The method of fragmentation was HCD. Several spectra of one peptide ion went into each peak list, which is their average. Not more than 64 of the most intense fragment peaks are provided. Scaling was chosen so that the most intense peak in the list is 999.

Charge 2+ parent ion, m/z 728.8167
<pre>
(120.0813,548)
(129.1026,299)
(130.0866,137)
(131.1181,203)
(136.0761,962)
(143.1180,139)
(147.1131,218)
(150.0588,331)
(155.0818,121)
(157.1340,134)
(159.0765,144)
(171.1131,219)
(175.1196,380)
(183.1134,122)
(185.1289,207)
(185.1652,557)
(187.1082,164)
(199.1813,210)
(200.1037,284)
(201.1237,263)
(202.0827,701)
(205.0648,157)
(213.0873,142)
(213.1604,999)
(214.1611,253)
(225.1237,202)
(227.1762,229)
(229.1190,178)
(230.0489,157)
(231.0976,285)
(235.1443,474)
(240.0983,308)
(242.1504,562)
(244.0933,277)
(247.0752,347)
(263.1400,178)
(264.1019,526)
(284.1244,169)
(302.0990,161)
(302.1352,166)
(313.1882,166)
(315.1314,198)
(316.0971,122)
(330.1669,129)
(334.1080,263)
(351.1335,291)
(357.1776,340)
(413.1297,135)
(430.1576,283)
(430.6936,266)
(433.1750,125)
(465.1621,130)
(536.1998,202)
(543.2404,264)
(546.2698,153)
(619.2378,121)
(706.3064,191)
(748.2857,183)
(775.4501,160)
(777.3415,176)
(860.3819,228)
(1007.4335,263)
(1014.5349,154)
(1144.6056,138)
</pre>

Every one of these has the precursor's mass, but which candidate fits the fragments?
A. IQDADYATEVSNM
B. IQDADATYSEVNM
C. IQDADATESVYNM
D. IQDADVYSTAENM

IQDADYATEVSNM (A).

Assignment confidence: almost certain, 99%
Assignments: 150.0588 = y1, 264.1019 = y2, 351.1335 = y3, 242.1504 = b2, 357.1776 = b3, 543.2404 = b5, 706.3064 = b6, 777.3415 = b7, 1007.4335 = b9, 247.0752 = y2-17, 334.1080 = y3-17, 433.1750 = y4-17, 225.1237 = b2-17, 860.3819 = b8-18, 284.1244 = int(ATE-18), 302.0990 = int(DAD), 302.1352 = int(ATE), 315.1314 = int(QDA), 330.1669 = int(TEV), 430.1576 = int(QDAD), 465.1621 = int(DADY), 136.0761 = Y immonium